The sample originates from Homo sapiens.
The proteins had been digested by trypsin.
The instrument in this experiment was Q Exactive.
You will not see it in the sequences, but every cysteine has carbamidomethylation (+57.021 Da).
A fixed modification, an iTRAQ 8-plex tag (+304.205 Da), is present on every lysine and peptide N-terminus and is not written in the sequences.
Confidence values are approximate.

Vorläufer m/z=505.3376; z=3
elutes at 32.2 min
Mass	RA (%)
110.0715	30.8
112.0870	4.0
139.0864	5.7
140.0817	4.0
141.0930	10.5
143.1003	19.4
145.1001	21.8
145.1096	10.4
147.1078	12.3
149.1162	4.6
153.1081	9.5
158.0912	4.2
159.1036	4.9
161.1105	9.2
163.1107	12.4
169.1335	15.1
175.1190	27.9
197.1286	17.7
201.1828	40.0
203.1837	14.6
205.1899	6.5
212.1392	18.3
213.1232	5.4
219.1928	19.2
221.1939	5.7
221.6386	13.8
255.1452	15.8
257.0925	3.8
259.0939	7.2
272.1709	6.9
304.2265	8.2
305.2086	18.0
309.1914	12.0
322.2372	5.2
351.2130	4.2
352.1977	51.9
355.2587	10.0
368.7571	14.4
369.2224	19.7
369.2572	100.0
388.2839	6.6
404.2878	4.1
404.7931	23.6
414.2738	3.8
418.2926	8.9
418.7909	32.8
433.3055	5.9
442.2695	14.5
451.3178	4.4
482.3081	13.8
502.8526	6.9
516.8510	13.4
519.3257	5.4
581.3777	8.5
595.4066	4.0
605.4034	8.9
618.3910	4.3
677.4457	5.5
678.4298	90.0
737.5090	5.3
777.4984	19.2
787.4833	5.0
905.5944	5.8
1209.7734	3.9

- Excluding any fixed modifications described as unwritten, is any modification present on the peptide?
  Nope.

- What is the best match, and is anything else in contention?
  KVPVIPPR 0.99

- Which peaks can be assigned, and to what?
    175.1190 y_1
  272.1709 y_2
  369.2224 y_3
  482.3081 y_4
  581.3777 y_5
  678.4298 y_6
  777.4984 y_7
  737.5090 b_1
  369.2572 b_1^2
  418.7909 b_2^2
  516.8510 b_4^2
  158.0912 y_1-NH3
  255.1452 y_2-NH3
  351.2130 y_3-H2O
  352.1977 y_3-NH3
  169.1335 int. VP-CO
  197.1286 int. VP
  112.0870 imm(R-NH3)